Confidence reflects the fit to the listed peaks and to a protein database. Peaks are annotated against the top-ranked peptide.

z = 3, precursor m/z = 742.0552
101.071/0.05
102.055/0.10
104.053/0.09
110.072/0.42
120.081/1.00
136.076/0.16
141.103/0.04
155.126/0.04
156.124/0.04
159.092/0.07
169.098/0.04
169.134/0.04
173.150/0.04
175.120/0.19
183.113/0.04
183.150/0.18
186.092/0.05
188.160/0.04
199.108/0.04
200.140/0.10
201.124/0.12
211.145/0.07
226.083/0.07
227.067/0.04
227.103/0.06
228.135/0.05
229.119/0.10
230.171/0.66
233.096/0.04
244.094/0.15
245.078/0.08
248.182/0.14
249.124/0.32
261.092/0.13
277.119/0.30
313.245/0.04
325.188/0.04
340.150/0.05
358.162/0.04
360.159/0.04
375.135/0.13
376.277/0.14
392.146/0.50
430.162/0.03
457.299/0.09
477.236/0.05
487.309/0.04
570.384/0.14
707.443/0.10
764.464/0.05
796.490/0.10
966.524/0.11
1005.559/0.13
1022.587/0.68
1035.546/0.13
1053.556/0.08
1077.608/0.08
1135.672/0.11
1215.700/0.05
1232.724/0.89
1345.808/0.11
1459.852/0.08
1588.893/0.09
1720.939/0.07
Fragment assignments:
ion	m/z
y1 +R	175.120
y4 +YTK[TMT6plex]	796.490
y6 +PE	1022.587
y7 +L	1135.672
y8 +P	1232.724
y9 +L	1345.808
y10 +N	1459.852
y11 +E	1588.893
b2 +FE	277.119
b3 +D	392.146
y6-NH3	1005.559
y8-NH3	1215.700
a2	249.124
int(LP-CO)	183.150
int(PE-CO)	199.108
int(NL-CO)	200.140
int(DL-CO)	201.124
int(LP)	211.145
int(EN-H2O)	226.083
int(ED-H2O)	227.067
int(PE)	227.103
int(NL)	228.135
int(DL)	229.119
int(ME-CO)	233.096
int(EN)	244.094
int(ED)	245.078
int(ME)	261.092
int(NLP)	325.188
int(EDL-H2O)	340.150
int(EDL)	358.162
int(DLM)	360.159
int(MEN)	375.135
imm E	102.055
imm M	104.053
imm F	120.081
imm Y	136.076
whole tag	230.171
Proposed sequence: FEDLMENLPLPEYTK[TMT6plex]R
Probability correct: 99%
PTMs: a TMT 6/10/11-plex tag on K15
Molecular formula: C98[13C]4H159N22[15N]O30S
Monoisotopic mass: 2223.1448 Da
Mass error: -0.5 ppm
Bond coverage: 10 of 15
Protein: Lysine-specific demethylase 3B (KDM3B, Q7LBC6)
Protein positions: 1502-1517
Observed mass: 2223.144 Da

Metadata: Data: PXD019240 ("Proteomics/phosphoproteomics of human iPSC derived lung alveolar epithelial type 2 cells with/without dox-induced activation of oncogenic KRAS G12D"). Taxonomy: Homo sapiens. Sample details: strain: iPSC line with NKX2-1 GFP and SFTPC tdTomato reporters; material: iPSC-derived alveolar epithelial type 2 cells; genotype: doxycycline-inducible KRAS G12D in AAVS1; extract: whole proteome; tmt mix: doxycycline vs vehicle. The protease used was trypsin. These spectra were measured on Q Exactive HF-X. These are deconvoluted peaks, so an ion of higher charge, the precursor included, can appear at its 1+ m/z.